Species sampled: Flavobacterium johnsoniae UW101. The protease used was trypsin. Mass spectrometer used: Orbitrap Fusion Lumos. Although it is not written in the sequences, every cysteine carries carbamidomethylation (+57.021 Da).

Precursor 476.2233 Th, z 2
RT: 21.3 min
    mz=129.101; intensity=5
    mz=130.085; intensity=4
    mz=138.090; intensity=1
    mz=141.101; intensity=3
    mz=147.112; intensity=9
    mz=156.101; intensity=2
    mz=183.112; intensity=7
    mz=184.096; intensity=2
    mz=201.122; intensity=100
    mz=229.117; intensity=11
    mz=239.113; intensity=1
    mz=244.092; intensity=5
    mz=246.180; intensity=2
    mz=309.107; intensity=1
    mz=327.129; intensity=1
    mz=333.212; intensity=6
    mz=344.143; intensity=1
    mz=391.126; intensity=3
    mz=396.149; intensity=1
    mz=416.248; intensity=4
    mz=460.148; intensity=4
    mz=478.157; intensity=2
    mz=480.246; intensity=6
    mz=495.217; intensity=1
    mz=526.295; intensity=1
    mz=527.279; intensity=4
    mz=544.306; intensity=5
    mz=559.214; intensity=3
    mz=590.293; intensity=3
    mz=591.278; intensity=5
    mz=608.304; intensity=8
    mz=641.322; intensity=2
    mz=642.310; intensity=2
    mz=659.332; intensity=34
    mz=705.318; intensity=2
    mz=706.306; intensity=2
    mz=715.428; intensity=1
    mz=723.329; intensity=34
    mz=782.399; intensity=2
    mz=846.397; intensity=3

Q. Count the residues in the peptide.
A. 8 residues in total.

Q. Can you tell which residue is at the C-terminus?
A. K, lysine.

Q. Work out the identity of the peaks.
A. 129.10 -> y1-H2O | 130.09 -> y1-NH3 | 147.11 -> y1 | 201.12 -> a2 | 229.12 -> b2 | 244.09 -> DQ internal | 246.18 -> y2 | 333.21 -> y3 | 344.14 -> b3 | 391.13 -> DQM[+15.9949] internal | 416.25 -> y4-CH4SO | 478.16 -> DQM[+15.9949]S internal | 480.25 -> y4 | 544.31 -> y5-CH4SO | 590.29 -> y5-H2O | 591.28 -> y5-NH3 | 608.30 -> y5 | 659.33 -> y6-CH4SO | 705.32 -> y6-H2O | 706.31 -> y6-NH3 | 723.33 -> y6

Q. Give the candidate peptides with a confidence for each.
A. DLDQM[+15.9949]SVK
Probability correct: 0.99

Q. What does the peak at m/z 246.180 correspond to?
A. At m/z 246.180 the ion is y2, which denotes the last 2 residues (VK), charge 1+.

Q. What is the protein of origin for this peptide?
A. N-acetylmuramic acid 6-phosphate etherase (murQ, A5FAF8), residues 16 to 23.